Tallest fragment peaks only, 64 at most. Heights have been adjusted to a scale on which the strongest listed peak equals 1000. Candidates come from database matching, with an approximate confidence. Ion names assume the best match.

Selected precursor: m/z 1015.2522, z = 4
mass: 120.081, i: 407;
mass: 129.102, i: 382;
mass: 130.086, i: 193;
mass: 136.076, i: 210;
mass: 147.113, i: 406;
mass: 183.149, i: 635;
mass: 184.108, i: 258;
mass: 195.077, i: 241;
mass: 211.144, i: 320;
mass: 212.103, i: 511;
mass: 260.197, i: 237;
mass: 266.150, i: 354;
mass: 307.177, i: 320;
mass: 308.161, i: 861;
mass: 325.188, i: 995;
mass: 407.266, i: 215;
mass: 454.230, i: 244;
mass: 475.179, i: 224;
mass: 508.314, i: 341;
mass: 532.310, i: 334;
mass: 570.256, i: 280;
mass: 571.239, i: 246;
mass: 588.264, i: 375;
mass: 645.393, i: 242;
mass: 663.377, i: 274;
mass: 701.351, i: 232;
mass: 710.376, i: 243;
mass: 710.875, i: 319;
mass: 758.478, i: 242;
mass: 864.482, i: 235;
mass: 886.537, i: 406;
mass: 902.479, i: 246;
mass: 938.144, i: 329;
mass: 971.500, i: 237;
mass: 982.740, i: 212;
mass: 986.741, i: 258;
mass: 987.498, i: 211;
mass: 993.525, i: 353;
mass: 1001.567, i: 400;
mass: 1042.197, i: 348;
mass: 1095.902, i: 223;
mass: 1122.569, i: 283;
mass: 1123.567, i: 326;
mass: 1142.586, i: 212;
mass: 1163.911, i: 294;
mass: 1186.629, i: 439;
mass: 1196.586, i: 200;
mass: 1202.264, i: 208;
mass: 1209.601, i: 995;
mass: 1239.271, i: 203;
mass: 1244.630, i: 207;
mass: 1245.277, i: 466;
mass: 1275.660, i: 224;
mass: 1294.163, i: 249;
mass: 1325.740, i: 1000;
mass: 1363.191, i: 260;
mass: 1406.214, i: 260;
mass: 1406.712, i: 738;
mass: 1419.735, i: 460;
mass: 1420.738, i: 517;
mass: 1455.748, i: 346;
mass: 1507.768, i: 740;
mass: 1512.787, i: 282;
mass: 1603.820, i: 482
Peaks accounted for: nothing assigned
Candidates: unknown

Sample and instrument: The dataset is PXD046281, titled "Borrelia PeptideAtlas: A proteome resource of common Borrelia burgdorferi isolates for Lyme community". The biological material was derived from Borreliella burgdorferi. Recorded for this sample: run type: fraction series; strain: B31-5A4; extract: total proteome, high pH reversed-phase fractionation; fraction: fraction 6.